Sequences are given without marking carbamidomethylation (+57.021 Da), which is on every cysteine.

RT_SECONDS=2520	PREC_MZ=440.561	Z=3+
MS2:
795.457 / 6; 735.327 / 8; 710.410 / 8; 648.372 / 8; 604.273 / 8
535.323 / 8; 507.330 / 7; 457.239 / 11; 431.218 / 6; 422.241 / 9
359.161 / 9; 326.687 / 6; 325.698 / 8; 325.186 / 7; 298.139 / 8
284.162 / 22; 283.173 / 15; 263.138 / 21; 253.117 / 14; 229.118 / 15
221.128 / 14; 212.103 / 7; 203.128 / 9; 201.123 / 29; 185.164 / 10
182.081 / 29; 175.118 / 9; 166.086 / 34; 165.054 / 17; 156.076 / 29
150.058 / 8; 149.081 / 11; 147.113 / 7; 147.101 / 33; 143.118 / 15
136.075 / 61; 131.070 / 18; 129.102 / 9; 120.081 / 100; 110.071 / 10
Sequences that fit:
- FGIVEGLM[Oxidation]TTVH: 0.60
Neutral mass: 1318.661 Da
Annotated peaks:
Imm-H: 110.071
Imm-F: 120.081
y1: 156.076
y4: 457.239
y5: 604.273

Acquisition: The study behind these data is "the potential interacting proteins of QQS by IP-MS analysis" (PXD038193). Source organism: Arabidopsis thaliana. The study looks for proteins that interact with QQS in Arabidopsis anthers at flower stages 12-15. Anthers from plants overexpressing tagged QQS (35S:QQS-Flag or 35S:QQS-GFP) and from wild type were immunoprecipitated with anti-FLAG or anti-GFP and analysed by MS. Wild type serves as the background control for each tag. Sample conditions: material: anthers; time: flower stage 12-15; genotype: QQS overexpression (35S:QQS-GFP); extract: anti-GFP immunoprecipitation. Enzymatic digestion was performed using trypsin. The instrument in this experiment was LTQ; ions were fragmented by HCD.